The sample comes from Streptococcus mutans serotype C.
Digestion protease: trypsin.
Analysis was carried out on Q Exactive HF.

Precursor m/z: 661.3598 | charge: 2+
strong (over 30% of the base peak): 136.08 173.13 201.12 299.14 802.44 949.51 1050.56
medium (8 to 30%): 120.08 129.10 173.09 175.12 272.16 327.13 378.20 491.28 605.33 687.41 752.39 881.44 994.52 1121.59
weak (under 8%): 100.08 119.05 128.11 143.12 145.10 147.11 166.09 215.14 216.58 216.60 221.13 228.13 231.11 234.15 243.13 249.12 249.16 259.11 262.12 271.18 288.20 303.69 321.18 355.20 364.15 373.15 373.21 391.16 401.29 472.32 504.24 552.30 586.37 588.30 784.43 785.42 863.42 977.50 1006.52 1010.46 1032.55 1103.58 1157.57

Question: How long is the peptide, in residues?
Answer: 12 residues long.

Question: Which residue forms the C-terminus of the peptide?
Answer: R, that is, arginine.

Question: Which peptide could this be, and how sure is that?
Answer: {"SLATFDTNALIR": "confident"}

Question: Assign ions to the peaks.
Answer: [(120.08, "immonium F"), (145.10, "internal AT-CO"), (173.09, "internal AT"), (173.13, "a2"), (175.12, "y1"), (201.12, "b2"), (221.13, "internal TF-CO"), (231.11, "internal TF-H2O"), (249.12, "internal TF"), (271.18, "y2-NH3"), (272.16, "b3"), (288.20, "y2"), (355.20, "b4-H2O"), (373.21, "b4"), (401.29, "y3"), (472.32, "y4"), (552.30, "y10-H2O^2+"), (586.37, "y5"), (687.41, "y6"), (784.43, "y7-H2O"), (785.42, "y7-NH3"), (802.44, "y7"), (949.51, "y8"), (1032.55, "y9-H2O"), (1050.56, "y9"), (1103.58, "y10-H2O"), (1121.59, "y10")]
Probable co-eluting peptide: YYIEFNLGSSK [z=2] - y1 147.11, y2 234.15, y3 321.18, b2 327.13, y4 378.20, y5 491.28, y6 605.33, y7 752.39, y8 881.44, y9 994.52